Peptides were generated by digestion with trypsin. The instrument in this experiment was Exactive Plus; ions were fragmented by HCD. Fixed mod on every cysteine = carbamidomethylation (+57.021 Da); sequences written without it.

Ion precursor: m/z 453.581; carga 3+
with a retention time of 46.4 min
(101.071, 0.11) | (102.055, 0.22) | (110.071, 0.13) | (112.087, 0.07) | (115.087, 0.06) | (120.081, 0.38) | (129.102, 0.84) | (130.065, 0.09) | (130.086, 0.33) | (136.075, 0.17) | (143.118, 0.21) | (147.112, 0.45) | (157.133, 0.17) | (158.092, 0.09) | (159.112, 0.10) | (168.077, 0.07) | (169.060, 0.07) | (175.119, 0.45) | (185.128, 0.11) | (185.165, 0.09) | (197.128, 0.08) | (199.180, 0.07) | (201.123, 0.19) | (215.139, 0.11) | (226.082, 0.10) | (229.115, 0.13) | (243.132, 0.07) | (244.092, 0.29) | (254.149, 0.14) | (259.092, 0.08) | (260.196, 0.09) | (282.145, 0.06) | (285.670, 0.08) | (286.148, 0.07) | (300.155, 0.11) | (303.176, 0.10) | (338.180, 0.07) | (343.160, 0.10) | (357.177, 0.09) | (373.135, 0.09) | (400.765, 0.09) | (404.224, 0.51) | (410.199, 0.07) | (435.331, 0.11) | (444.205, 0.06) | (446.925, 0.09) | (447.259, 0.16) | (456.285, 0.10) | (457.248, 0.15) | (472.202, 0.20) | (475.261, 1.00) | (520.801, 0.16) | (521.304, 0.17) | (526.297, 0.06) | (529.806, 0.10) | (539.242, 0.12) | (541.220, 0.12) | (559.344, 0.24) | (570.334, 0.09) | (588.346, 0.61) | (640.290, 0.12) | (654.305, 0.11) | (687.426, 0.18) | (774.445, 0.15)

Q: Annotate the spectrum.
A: 175.119 y(1) +R; 303.176 y(2) +Q; 404.224 y(3) +T; 475.261 y(4) +A; 588.346 y(5) +L; 774.445 y(7) +SV; 229.115 b(2) +VE; 343.160 b(3) +N; 472.202 b(4) +E; 158.092 y(1)-NH3; 286.148 y(2)-NH3; 457.248 y(4)-H2O; 570.334 y(5)-H2O; 285.670 y(5)-H2O++; 654.305 b(6)-H2O; 201.123 a(2); 444.205 a(4); 357.177 NEI internal; 373.135 ENE internal; 101.071 immonium Q; 102.055 immonium E; 112.087 immonium R-NH3

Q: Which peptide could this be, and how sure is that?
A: VENEISVLATQR - almost certain, 99%

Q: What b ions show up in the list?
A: b2, b3 and b4.

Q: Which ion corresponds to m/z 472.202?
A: At m/z 472.202: b(4), corresponding to the first 4 residues (VENE), charge 1+.